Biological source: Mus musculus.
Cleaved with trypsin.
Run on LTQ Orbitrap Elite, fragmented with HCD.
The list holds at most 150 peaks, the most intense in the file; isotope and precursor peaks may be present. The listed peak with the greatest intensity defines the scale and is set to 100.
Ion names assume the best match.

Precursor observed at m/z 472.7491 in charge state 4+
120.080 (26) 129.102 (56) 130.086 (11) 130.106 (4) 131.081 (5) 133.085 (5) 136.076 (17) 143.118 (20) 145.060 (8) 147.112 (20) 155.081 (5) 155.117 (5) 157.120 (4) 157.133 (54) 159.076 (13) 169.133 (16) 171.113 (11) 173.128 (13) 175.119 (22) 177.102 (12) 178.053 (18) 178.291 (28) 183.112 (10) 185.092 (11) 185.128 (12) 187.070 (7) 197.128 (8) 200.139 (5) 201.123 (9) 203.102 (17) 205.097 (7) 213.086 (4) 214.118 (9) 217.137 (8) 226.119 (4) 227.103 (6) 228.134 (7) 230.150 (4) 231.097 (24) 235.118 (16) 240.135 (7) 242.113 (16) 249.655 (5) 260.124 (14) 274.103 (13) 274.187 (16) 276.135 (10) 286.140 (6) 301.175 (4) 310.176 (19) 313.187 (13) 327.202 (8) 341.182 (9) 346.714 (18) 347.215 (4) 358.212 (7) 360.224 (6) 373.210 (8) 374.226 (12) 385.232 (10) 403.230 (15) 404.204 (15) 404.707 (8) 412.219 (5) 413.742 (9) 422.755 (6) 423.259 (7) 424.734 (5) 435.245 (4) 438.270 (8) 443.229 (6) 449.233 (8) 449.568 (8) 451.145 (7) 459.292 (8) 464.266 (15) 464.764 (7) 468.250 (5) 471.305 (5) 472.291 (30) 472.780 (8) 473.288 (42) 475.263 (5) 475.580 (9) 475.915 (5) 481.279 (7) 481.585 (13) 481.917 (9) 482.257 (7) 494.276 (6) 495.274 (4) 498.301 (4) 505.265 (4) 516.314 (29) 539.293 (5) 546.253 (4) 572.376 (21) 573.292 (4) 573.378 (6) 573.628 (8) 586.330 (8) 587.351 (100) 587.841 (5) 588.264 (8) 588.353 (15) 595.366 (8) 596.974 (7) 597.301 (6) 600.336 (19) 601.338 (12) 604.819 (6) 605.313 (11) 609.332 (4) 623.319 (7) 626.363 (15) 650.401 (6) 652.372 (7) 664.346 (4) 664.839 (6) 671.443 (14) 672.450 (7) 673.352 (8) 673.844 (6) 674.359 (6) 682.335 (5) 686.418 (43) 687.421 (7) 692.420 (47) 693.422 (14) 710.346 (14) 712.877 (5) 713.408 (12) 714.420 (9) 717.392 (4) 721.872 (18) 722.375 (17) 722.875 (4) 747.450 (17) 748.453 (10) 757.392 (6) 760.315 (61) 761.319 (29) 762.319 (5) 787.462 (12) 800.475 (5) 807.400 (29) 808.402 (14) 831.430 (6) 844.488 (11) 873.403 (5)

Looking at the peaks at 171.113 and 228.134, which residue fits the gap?
Gap: 57.021 | Match: glycine (G) | Residue mass: 57.021

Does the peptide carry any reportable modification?
No.

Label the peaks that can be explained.
ion	m/z
y1 +R	175.119
y4 +TFA	494.276
y5 +E	623.319
y6 +S	710.346
y7 +P	807.400
y7^2+	404.204
y8^2+ +K	468.250
y11^2+ +TAT	604.819
y12^2+ +H	673.352
y12^3+	449.233
y13^2+ +P	721.872
y13^3+	481.585
y14^2+ +A	757.392
y14^3+	505.265
y16^3+ +GF	573.292
y17^3+ +A	596.974
b2 +VA	171.113
b3 +G	228.134
y5-18	605.313
y12-18^2+	664.346
y12-17^2+	664.839
y13-18^2+	712.877
a2	143.118
a3	200.139
imm F	120.080
y7^2+ 13C	404.707
y12^3+ 13C	449.568
y13^3+ 13C	481.917
y16^3+ 13C	573.628
y13^2+ 13C	722.375
y13^2+ 13C2	722.875
y7 13C	808.402

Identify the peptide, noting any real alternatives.
VAGFAPHTATKPSETFAR (0.99)

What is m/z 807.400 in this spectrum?
The ion y7 accounts for m/z 807.400: the last 7 residues (PSETFAR), charge 1+.

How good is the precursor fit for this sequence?
The m/z calculates to 472.7483, so the error is +1.8 ppm.

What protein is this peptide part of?
Dynein axonemal assembly factor 3 (Dnaaf3, Q3UYV8), residues 429 to 446.